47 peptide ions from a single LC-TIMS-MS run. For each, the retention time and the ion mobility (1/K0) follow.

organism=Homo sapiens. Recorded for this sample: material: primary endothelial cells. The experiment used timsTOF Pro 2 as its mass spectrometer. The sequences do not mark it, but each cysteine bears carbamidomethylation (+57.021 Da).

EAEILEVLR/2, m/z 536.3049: 44.0 min, 1/K0 0.830
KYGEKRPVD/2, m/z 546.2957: 5.9 min, 1/K0 0.842
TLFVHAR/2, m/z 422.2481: 12.9 min, 1/K0 0.779
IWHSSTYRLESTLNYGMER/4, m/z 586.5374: 32.1 min, 1/K0 0.844
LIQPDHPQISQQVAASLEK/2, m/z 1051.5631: 31.8 min, 1/K0 1.178
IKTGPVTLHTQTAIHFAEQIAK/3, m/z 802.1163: 37.6 min, 1/K0 1.015
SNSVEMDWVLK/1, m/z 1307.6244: 41.7 min, 1/K0 1.546
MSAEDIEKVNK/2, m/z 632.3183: 14.4 min, 1/K0 0.931
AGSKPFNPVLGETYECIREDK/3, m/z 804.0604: 31.9 min, 1/K0 1.030
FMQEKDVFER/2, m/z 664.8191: 20.8 min, 1/K0 0.953
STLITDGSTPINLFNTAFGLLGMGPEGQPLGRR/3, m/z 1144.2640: 63.6 min, 1/K0 1.110
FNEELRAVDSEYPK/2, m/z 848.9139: 23.0 min, 1/K0 1.098
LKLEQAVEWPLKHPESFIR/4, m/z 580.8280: 46.0 min, 1/K0 0.889
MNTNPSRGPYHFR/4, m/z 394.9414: 12.1 min, 1/K0 0.741
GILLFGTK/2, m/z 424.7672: 41.1 min, 1/K0 0.760
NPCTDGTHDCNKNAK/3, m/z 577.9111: 3.8 min, 1/K0 0.791
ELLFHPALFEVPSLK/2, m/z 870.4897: 58.0 min, 1/K0 1.093
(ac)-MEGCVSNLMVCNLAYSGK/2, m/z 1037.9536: 54.5 min, 1/K0 1.236
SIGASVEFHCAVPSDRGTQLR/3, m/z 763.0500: 25.5 min, 1/K0 0.971
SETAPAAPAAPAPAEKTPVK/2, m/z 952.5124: 15.5 min, 1/K0 1.120
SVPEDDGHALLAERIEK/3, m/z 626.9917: 22.9 min, 1/K0 0.888
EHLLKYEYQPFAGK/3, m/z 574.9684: 25.6 min, 1/K0 0.834
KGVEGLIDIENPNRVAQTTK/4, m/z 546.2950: 30.6 min, 1/K0 0.852
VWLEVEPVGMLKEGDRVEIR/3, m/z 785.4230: 49.4 min, 1/K0 0.981
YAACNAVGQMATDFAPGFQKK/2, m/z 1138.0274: 40.9 min, 1/K0 1.282
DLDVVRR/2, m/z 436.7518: 12.3 min, 1/K0 0.767
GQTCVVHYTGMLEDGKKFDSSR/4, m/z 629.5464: 24.0 min, 1/K0 0.873
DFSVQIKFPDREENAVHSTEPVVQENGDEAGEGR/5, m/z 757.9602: 36.4 min, 1/K0 0.980
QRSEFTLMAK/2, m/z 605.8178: 19.9 min, 1/K0 0.905
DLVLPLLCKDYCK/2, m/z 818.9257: 49.7 min, 1/K0 1.092
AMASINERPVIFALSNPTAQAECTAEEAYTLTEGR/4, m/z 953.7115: 58.5 min, 1/K0 1.133
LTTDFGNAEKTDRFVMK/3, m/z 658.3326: 26.3 min, 1/K0 0.885
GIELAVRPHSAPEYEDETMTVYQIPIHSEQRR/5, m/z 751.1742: 38.3 min, 1/K0 0.980
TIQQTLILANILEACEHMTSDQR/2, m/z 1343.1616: 59.7 min, 1/K0 1.428
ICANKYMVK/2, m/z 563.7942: 12.2 min, 1/K0 0.908
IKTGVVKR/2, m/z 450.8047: 6.2 min, 1/K0 0.796
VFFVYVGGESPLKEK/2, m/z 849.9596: 43.2 min, 1/K0 1.127
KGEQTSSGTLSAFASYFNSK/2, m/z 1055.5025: 44.3 min, 1/K0 1.173
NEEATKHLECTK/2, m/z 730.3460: 6.5 min, 1/K0 0.970
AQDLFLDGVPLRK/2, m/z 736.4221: 38.8 min, 1/K0 1.010
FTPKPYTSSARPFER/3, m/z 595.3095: 17.5 min, 1/K0 0.910
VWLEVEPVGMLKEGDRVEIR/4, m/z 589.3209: 49.5 min, 1/K0 0.836
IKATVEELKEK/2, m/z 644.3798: 11.0 min, 1/K0 0.966
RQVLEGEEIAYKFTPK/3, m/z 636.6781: 30.4 min, 1/K0 0.910
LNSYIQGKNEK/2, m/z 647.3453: 8.8 min, 1/K0 0.949
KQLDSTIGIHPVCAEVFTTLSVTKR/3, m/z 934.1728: 44.8 min, 1/K0 1.120
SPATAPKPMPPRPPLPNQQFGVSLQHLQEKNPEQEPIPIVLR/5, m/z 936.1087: 49.6 min, 1/K0 1.113